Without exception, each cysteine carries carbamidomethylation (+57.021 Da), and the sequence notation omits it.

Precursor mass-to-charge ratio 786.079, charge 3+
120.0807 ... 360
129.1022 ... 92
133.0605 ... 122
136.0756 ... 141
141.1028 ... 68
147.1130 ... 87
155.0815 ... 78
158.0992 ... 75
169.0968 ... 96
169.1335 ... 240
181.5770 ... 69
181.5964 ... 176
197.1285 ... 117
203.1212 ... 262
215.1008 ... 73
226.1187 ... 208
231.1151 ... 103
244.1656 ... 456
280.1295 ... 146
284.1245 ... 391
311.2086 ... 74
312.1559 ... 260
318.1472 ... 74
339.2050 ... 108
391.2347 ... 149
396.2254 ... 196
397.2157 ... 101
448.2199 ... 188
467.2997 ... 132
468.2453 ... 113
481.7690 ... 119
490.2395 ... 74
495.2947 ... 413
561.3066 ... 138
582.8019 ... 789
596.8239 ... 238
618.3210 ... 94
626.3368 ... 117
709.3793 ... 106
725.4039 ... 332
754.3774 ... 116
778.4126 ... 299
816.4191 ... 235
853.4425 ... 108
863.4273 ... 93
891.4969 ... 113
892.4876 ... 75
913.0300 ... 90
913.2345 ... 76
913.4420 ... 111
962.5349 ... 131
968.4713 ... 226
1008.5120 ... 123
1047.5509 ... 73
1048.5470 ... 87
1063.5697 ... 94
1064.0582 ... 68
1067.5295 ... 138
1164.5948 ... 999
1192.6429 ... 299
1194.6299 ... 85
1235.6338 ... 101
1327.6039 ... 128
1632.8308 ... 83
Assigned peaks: 147.1130 = y1, 244.1656 = y2, 391.2347 = y3, 754.3774 = y6, 853.4425 = y7, 968.4713 = y8, 1067.5295 = y9, 1164.5948 = y10, 582.8019 = y10 2+, 1235.6338 = y11, 618.3210 = y11 2+, 816.4191 = y15 2+, 1063.5697 = y21 2+, 709.3793 = y21 3+, 231.1151 = b2, 626.3368 = b7, 725.4039 = b8, 1008.5120 = b11, 1192.6429 = b13, 129.1022 = y1-H2O, 203.1212 = a2, 141.1028 = PA-CO internal, 155.0815 = PG internal, 169.0968 = PA internal, 169.1335 = VP-CO internal, 197.1285 = VP internal, 215.1008 = VD internal, 226.1187 = PGA internal, 284.1245 = PAD internal, 312.1559 = PVD internal, 339.2050 = PGAL internal, 396.2254 = PGALG internal, 468.2453 = PADLA internal, 495.2947 = PGALGV internal, 120.0807 = imm(F)
Best hit: MVPGALGVPADLAPVDVEFSFPK, 99%
Modifications: none; Formula: C110H170N24O31S; Backbone bonds with an ion: 13 of 22; Organism: Homo sapiens; Precursor neutral mass: 2355.215 Da; Order not shown by the fragments: M1-V2, P3-G7, P9-D11, E18-S20

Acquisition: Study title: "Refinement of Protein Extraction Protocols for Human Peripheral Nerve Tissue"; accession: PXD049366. This sample is of Homo sapiens origin. Experimental condition: material: sural nerve tissue, fresh frozen; extract: RIPA buffer then 8 M urea, Bullet Blender; dose: 4700 µg tissue. Digestion of the proteins employed trypsin. The mass spectrometer used was Orbitrap Eclipse, with HCD as the fragmentation method.